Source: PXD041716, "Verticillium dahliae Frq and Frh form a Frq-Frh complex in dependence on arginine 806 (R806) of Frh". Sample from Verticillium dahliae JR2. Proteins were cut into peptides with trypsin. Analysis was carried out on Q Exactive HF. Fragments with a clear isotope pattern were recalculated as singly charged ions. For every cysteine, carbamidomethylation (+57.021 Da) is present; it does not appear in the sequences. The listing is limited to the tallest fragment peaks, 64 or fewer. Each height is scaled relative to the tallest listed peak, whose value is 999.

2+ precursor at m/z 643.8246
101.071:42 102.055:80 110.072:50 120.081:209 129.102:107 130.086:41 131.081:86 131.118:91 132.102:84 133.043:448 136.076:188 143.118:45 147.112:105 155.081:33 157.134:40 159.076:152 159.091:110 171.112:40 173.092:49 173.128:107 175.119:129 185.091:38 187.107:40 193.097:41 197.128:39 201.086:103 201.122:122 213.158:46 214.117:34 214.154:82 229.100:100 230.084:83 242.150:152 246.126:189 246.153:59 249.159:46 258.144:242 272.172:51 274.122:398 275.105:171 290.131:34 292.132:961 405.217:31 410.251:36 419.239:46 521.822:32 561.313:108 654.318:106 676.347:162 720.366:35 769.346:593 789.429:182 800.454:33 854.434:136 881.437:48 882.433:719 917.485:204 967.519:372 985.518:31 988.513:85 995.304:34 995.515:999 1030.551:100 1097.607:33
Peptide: GPVREDDILCL (99%)
Mods: only the fixed ones; Error: +0.8 ppm; Intensity explained: 53%; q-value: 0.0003; Measured neutral mass: 1285.635 Da; Specificity: one end was not made by the enzyme; Residues whose order the peaks leave open: G1-P2, V3-R4, E5-D6
Fragment assignments:
imm(E)	102.055
y1	132.102
imm(C(cam))	133.043
b2	155.081
y2-H2O	274.122
y2	292.132
y3	405.217
b4	410.251
b6	654.318
b7	769.346
a8	854.434
b8	882.433
a9	967.519
b9	995.515